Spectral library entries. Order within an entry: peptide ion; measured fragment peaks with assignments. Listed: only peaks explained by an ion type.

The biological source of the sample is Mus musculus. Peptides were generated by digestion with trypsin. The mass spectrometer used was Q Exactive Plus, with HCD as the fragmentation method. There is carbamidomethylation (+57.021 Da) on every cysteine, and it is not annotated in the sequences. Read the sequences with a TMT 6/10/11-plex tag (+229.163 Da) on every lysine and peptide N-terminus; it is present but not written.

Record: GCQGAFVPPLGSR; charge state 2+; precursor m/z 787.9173
120.081	243	F immonium
158.092	110	y1-NH3
175.119	425	y1
230.170	579	cleaved tag
259.196	87	a1
287.191	210	b1
308.196	101	int(PPL)
319.173	91	y3
365.217	86	int(PPLG)
419.227	248	a2
447.222	210	b2
512.283	86	y5-NH3
529.309	138	y5
547.287	114	a3
575.280	153	b3
608.349	92	y6-H2O
609.335	556	y6-NH3
626.362	930	y6
632.302	268	b4
675.343	219	a5
703.339	649	b5
725.432	109	y7
779.407	113	precursor-NH3²⁺
822.411	301	a6
850.407	999	b6
872.497	131	y8
921.478	192	a7
949.474	721	b7
1000.556	187	y10
ID confidence: firm, 99%

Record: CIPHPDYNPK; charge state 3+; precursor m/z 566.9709
110.071	172	H immonium
136.075	100	Y immonium
185.091	145	int(PD-CO)
207.123	164	int(PH-CO)
213.086	472	int(PD)
230.169	411	cleaved tag
235.118	97	int(PH)
362.205	83	a1
369.200	117	b4²⁺
376.149	135	int(PDY)
376.274	303	y1
390.199	596	b1
473.327	999	y2
475.240	202	b6²⁺
475.288	202	a2
481.759	51	y6²⁺
490.192	89	int(PDYN)
503.283	920	b2
570.341	42	y3-NH3
587.370	122	y3
600.337	59	b3
709.399	170	a4
737.393	242	b4
750.431	125	y4
865.457	68	y5
962.509	89	y6
ID confidence: firm, 99%

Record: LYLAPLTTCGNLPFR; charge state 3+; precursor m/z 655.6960
120.081	61	F immonium
133.043	87	C(cam) immonium
158.092	66	y1-NH3
175.118	366	y1
183.149	245	int(PL-CO)
211.143	122	int(PL)
217.133	86	int(PF-CO)
218.059	45	int(CG)
230.169	375	cleaved tag
245.127	58	int(PF)
294.180	147	int(PLT-H2O)
305.159	58	y2-NH3
312.190	57	int(PLT)
315.258	83	a1
332.101	92	int(CGN)
343.253	280	b1
402.212	186	y3-NH3
419.238	308	y3
478.321	55	a2
506.315	503	b2
532.322	66	y4
591.404	85	a3
619.399	590	b3
646.364	57	y5
662.442	52	a4
690.436	999	b4
703.385	225	y6
863.415	177	y7
900.572	77	b6
964.462	117	y8
1065.509	111	y9
ID confidence: firm, 99%

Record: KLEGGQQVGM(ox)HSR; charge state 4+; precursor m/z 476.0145
101.071	311	Q immonium
110.071	243	H immonium
175.118	228	y1
200.108	136	y3²⁺
230.169	461	cleaved tag
262.150	228	y2
350.759	109	b2²⁺
382.182	72	y3-NH3
399.208	196	y3
415.280	321	b3²⁺
443.790	475	b4²⁺
463.296	108	b5-H2O²⁺
472.301	958	b5²⁺
482.245	158	y4-CH4SO
536.330	999	b6²⁺
539.267	860	y5-CH4SO
591.846	116	b7-NH3²⁺
600.359	406	b7²⁺
603.265	275	y5
638.334	201	y6-CH4SO
ID confidence: firm, 99%